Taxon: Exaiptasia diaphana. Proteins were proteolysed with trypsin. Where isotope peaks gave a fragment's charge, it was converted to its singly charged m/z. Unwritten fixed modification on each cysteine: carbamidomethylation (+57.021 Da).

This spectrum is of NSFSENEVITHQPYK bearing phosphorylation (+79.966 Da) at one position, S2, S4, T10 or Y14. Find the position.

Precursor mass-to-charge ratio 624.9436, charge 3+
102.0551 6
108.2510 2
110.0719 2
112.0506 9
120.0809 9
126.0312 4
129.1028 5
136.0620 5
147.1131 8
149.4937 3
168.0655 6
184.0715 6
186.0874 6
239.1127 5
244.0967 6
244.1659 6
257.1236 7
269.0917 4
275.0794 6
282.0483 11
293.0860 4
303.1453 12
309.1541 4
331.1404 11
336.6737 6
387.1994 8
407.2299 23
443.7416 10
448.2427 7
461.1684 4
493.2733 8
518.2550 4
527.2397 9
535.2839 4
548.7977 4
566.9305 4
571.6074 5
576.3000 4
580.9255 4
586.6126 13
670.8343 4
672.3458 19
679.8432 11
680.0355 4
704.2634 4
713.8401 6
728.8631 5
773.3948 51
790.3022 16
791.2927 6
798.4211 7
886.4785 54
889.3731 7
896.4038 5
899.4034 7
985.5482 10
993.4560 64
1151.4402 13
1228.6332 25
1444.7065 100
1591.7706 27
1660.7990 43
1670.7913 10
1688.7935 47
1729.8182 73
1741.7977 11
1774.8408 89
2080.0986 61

The site is S2: NS[+79.9663]FSENEVITHQPYK. The ion evidence from b2 at 282.0483, y12 at 1444.7065 and y13 at 1591.7706 matches a modified S2 and not a modification on S4. Checked against y6 at 773.3948, y7 at 886.4785 and y12 at 1444.7065: S2 fits, no fit for T10. Ion(s) y6 at 773.3948, y7 at 886.4785 and y12 at 1444.7065: match for S2, no match for Y14.

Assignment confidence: fairly confident, 95%
Marked peaks:
- 1444.7065: y12
- 886.4785: y7
- 773.3948: y6
- 1660.7990: y14-H3PO4
- 1591.7706: y13
- 1228.6332: y10
- 407.2299: y3
- 672.3458: y5
- 790.3022: b7-H3PO4
- 282.0483: b2
- 331.1404: b3-H3PO4
- 443.7416: y7++
- 985.5482: y8
- 120.0809: imm. F
- 147.1131: y1
- 387.1994: y6++
- 493.2733: y8++
- 889.3731: b8-H3PO4
- 184.0715: b2-H3PO4
- 102.0551: imm. E
- 244.0967: EN internal
- 791.2927: b7-H3PO4 isotope
- 336.6737: y5++
- 129.1028: y1-H2O
- 239.1127: TH internal
- 518.2550: y4-NH3
- 670.8343: y11-NH3++
- 535.2839: y4
- 548.7977: y9-H2O++
- 110.0719: imm. H